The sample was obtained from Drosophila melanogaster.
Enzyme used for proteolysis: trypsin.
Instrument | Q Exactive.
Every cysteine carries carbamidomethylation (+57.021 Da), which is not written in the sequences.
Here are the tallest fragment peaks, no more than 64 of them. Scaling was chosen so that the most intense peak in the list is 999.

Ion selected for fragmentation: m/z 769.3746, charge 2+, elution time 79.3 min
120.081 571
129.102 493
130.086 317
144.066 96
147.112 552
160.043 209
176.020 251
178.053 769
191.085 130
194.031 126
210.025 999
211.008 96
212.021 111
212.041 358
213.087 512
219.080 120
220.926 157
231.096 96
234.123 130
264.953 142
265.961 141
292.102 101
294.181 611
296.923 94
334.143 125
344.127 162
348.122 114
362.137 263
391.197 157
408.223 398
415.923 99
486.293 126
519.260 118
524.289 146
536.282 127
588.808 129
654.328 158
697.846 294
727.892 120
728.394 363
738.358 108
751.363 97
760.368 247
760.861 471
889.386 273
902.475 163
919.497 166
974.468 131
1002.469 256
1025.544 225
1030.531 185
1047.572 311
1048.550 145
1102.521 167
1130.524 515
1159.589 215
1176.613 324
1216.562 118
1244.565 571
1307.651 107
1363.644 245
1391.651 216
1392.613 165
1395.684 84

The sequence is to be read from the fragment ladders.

The neutral mass calculated from the precursor m/z 769.3746 and charge 2+ is 1536.735 Da.

y ions in order from the C-terminus, measured from water plus a proton (19.018):
y1 147.112: +128.094 = K
y2 294.181: +147.069 = F
y3 408.223: +114.042 = N
y4 536.282: +128.059 = Q
y(n) 1047.572: +511.290 = an open gap
y(n) 1176.613: +129.041 = E
y(n) 1307.651: +131.038 = M
Remaining mass between the last y ion and MH+: 230.09 = perhaps E + T, or M + V (order unknown)

b series, reading in from the N-terminus, initial value a proton (1.007):
b1 144.066: +143.059 = T with the terminal +42.01
b2 231.096: +87.030 = S
b3 362.137: +131.041 = M
b(n) 889.386: +527.249 = an open gap
b(n) 1002.469: +113.083 = L/I
b(n) 1130.524: +128.055 = Q
b(n) 1244.565: +114.041 = N
b(n) 1391.651: +147.086 = F
What remains between the final b ion and the whole peptide (MH+, less water)? 128.08 = K

Given the precursor mass, the b ion at 889.386 and the y ion at 1047.572 break bonds that are 398.21 apart: an open gap

Sequence with mass gaps: [+42.0106]-TSME[398.21 Da]LQNFK. Mass does not tell L from I, so L stands for either.

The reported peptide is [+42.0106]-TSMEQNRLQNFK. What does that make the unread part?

398.21 = QNR (calculated 398.203)
The whole peptide comes to 1536.735 Da, against 1536.735 measured.

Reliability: high, 99%
Assigned peaks: 120.081 = imm. F, 129.102 = y1-H2O, 130.086 = y1-NH3, 144.066 = b1, 147.112 = y1, 191.085 = int. SM-CO, 213.087 = b2-H2O, 219.080 = int. SM, 231.096 = b2, 294.181 = y2, 334.143 = a3, 344.127 = b3-H2O, 348.122 = int. SME, 362.137 = b3, 391.197 = y3-NH3, 408.223 = y3, 519.260 = y4-NH3, 524.289 = y8^2+, 536.282 = y4, 588.808 = y9^2+, 654.328 = y10^2+, 697.846 = y11^2+, 760.368 = precursor-H2O^2+, 760.861 = precursor-NH3^2+, 889.386 = b7, 902.475 = y7-NH3, 974.468 = a8, 1002.469 = b8, 1030.531 = y8-NH3, 1047.572 = y8, 1130.524 = b9, 1159.589 = y9-NH3, 1176.613 = y9, 1244.565 = b10, 1307.651 = y10, 1363.644 = a11, 1391.651 = b11